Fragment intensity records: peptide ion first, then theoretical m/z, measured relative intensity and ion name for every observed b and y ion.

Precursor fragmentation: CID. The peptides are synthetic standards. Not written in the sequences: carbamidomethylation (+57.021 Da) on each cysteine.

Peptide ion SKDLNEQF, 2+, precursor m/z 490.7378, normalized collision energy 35
166.086 500 y1
216.134 390 b2
294.145 200 y2
331.161 30 b3
344.169 140 b6^2
408.198 609 b7^2
423.187 270 y3
444.245 559 b4
447.222 60 y7^2
537.230 400 y4
558.288 360 b5
650.314 40 y5
687.331 280 b6
765.341 609 y6
815.389 999 b7

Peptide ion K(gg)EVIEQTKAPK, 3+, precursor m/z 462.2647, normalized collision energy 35
147.113 10 y1
186.598 10 b2^2
222.152 10 y4^2
244.166 10 y2
272.676 10 y5^2
336.706 40 y6^2
357.195 30 b5^2
372.188 140 b2
401.227 20 y7^2
421.224 30 b6^2
443.298 999 y4
471.256 60 b3
507.303 70 y9^2
544.345 130 y5
571.314 40 b9^2
584.340 70 b4
619.841 10 b10^2
672.404 40 y6
713.383 60 b5
801.446 10 y7
841.441 20 b6
1013.599 10 y9

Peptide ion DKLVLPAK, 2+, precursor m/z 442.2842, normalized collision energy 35
147.113 30 y1
244.129 210 b2
315.203 210 y3
320.723 20 y6^2
357.213 200 b3
369.231 10 b7^2
384.771 569 y7^2
428.287 250 y4
456.282 120 b4
527.355 589 y5
569.366 120 b5
640.439 999 y6
737.456 80 b7

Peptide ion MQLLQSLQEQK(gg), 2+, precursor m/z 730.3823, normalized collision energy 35
260.106 619 b2
261.156 879 y1
373.190 999 b3
389.214 410 y2
423.719 20 y6^2
486.274 420 b4
518.257 330 y3
544.291 30 y8^2
614.333 340 b5
646.315 729 y4
664.862 70 y10^2
701.365 160 b6
759.400 240 y5
814.449 210 b7
846.432 819 y6
942.508 160 b8
974.490 320 y7
1071.550 110 b9
1087.574 240 y8
1199.609 50 b10
1200.658 480 y9

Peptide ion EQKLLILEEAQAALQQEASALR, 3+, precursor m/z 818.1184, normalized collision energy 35
288.203 110 y2
359.240 180 y3
386.203 10 b3
446.272 450 y4
451.738 30 y8^2
499.287 50 b4
508.280 60 y9^2
517.309 320 y5
543.799 40 y10^2
579.317 60 y11^2
584.335 50 b10^2
612.372 40 b5
643.347 80 y12^2
646.352 350 y6
648.364 100 b11^2
678.865 50 y13^2
683.882 120 b12^2
719.401 460 b13^2
725.456 120 b6
743.386 50 y14^2
774.410 569 y7
775.943 370 b14^2
807.908 50 y15^2
838.540 90 b7
839.972 170 b15^2
864.450 120 y16^2
902.469 639 y8
904.002 370 b16^2
920.992 60 y17^2
967.582 70 b8
968.523 400 b17^2
1004.042 669 b18^2
1015.553 440 y9
1034.076 10 y19^2
1047.557 500 b19^2
1083.076 410 b20^2
1086.590 370 y10
1096.625 80 b9
1098.123 40 y20^2
1139.618 999 b21^2
1157.627 150 y11
1167.662 50 b10
1285.686 40 y12
1295.721 50 b11
1366.758 40 b12
1437.795 50 b13
1550.879 50 b14

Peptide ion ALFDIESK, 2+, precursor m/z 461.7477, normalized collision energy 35
185.128 340 b2
234.145 30 y2
332.197 40 b3
363.187 30 y3
369.687 110 y6^2
426.229 40 y7^2
447.224 20 b4
476.271 30 y4
560.308 20 b5
591.298 140 y5
689.350 30 b6
738.367 999 y6

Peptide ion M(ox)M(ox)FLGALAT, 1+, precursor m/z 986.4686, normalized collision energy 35
442.146 30 b3
545.329 20 y6
555.231 110 b4
612.252 20 b5
683.289 180 b6
692.398 40 y7
796.373 649 b7
839.433 100 y8
867.410 999 b8